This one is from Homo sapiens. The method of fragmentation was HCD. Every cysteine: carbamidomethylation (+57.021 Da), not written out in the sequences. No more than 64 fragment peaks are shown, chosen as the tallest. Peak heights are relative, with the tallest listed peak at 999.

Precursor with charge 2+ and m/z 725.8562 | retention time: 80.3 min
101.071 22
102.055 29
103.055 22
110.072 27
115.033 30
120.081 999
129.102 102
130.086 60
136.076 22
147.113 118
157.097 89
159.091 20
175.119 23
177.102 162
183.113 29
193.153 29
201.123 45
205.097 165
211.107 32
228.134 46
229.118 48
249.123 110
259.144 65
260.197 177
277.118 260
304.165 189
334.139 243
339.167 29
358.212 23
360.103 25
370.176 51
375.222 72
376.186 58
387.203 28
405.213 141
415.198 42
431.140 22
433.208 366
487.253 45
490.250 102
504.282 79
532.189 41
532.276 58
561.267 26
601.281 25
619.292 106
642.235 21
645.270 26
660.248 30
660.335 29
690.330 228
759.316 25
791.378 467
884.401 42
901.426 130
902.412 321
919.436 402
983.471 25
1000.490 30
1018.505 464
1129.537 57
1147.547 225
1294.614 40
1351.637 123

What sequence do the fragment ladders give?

With a charge of 2+, the precursor at m/z 725.8562 amounts to 1449.698 Da as a neutral molecule.

y series from the C-terminal end, starting value H2O + H+ (19.018):
y1 147.113: +128.095 = K
y2 260.197: +113.084 = L/I
y3 375.222: +115.025 = D
y4 490.250: +115.028 = D
y5 619.292: +129.042 = E
y6 690.330: +71.038 = A
y7 791.378: +101.048 = T
y8 919.436: +128.058 = Q
y9 1018.505: +99.069 = V
y10 1147.547: +129.042 = E
y11 1294.614: +147.067 = F
y12 1351.637: +57.023 = G
The last y ion falls 99.07 short of MH+, which corresponds to V

b ladder from the N-terminus, baseline proton = 1.007:
b ion 157.097: +156.090 = a gap that fits R, or G + V (order open)
b ion 304.165: +147.068 = F
b ion 433.208: +129.043 = E
b ion 532.276: +99.068 = V
b ion 660.335: +128.059 = Q

Matched peptide: VGFEVQTAEDDLK. Calculated mass: 1449.699 Da. The ladders do not distinguish L from I.

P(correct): 99%
Peaks accounted for:
ion	m/z
imm(F)	120.081
y7	791.378
y9	1018.505
y8	919.436
b4	433.208
y8-17	902.412
internal-FE	277.118
internal-GFE	334.139
y6	690.330
y10	1147.547
b3	304.165
y2	260.197
internal-GF	205.097
internal-GF-28	177.102
a4	405.213
y8-18	901.426
y12	1351.637
y1	147.113
internal-FE-28	249.123
y5	619.292
a2	129.102
y4	490.250
b2	157.097
a5	504.282
y3	375.222
y1-17	130.086
internal-FEV	376.186
b5	532.276
y10-18	1129.537
internal-EV	229.118
internal-VQ	228.134
internal-EV-28	201.123
b4-18	415.198
y11	1294.614
internal-EV-18	211.107
y9-18	1000.490
b6	660.335
imm(E)	102.055
internal-EDD	360.103
y5-18	601.281
internal-AEDD	431.140
imm(Q)	101.071